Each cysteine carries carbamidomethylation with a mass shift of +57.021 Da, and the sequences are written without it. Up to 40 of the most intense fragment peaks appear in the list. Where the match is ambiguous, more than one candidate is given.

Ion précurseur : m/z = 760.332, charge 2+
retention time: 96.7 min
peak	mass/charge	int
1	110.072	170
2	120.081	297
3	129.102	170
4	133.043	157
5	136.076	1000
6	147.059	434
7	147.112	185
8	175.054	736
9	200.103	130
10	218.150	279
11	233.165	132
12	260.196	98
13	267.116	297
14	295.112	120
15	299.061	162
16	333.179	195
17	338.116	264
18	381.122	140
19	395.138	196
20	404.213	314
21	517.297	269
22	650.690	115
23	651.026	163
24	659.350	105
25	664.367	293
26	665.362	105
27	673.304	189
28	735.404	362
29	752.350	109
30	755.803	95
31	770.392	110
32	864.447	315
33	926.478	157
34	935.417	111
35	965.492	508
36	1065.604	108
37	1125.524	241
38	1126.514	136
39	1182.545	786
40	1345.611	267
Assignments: 147.112 y1 +K; 218.150 y2 +A; 333.179 y3 +D; 404.213 y4 +A; 517.297 y5 +L; 664.367 y6 +F; 735.404 y7 +A; 864.447 y8 +E; 965.492 y9 +T; 1125.524 y10 +C; 1182.545 y11 +G; 1345.611 y12 +Y; 673.304 y12(2+); 175.054 b1 +(carb)-M; 338.116 b2 +Y; 395.138 b3 +G; 129.102 y1-18; 147.059 a1; 381.122 int. YGC; 120.081 F immonium; 133.043 C(cam) immonium; 136.076 Y immonium
Peptide: (carb)-MYGCTEAFLADAK
ID confidence: very high, 99%
Chemical formula: C65H98N16O22S2 | Calculated mass: 1518.6483 Da | Matched intensity: 76% | Bond coverage: 12 of 12 | Protein: MYND-type zinc finger-containing chromatin reader ZMYND8 (ZMYND8, Q9ULU4) | Residues: 206-218 | Precursor neutral mass: 1518.649 Da

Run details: In terms of species, the sample is from Homo sapiens. The peptides result from digestion with trypsin. Fragmented by HCD.